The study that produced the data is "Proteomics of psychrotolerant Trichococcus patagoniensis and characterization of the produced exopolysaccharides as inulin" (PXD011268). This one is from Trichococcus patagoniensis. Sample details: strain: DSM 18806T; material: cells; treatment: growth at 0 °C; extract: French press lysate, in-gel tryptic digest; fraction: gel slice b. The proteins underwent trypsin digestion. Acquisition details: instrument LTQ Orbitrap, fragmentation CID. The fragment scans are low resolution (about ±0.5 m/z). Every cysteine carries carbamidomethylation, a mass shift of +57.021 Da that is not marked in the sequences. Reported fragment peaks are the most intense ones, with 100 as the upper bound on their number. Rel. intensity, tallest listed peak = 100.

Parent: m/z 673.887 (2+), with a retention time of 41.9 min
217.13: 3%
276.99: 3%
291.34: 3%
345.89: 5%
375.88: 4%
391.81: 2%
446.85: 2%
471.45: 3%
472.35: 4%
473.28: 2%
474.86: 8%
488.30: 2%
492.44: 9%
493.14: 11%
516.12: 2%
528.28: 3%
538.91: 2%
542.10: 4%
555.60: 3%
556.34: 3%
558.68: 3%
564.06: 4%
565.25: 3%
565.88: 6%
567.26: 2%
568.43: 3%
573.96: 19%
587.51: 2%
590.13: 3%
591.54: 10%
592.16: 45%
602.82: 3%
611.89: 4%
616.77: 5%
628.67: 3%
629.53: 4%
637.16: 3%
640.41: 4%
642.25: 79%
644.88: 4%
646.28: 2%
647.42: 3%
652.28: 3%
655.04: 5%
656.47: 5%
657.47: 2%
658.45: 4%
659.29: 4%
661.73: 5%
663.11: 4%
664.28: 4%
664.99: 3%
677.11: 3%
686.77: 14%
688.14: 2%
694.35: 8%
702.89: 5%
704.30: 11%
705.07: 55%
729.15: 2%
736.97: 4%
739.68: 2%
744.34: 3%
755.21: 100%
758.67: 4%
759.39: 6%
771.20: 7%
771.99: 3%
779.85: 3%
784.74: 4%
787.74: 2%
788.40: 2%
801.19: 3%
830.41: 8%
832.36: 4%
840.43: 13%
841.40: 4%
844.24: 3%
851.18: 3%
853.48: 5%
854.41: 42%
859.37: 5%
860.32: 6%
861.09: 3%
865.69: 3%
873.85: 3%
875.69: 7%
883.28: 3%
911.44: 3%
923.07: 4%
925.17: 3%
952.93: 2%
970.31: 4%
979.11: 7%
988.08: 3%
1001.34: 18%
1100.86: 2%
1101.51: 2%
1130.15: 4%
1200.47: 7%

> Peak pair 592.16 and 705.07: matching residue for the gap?
Subtraction gives 112.91, which matches the residue mass of leucine or isoleucine (L/I) (113.08).

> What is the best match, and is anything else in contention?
{"TDEFVLPSVIVK": 0.99}

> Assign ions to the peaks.
ion	m/z
y7	755.21
y6	642.25
b6	705.07
b5	592.16
y8	854.41
b5-H2O	573.96
y9	1001.34
b4	493.14
y9-H2O^2+	492.44
b11	1200.47
b3	345.89
b9-H2O	970.31
b10	1101.51

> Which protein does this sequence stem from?
2,3-bisphosphoglycerate-independent phosphoglycerate mutase (gpmI, A0A2T5IN72), residues 229 to 240.

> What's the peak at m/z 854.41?
Assignment for m/z 854.41: y8, i.e. the last 8 residues (VLPSVIVK), charge 1+.

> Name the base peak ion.
Ion y7 is the peak at m/z 755.21: the last 7 residues (LPSVIVK), charge 1+.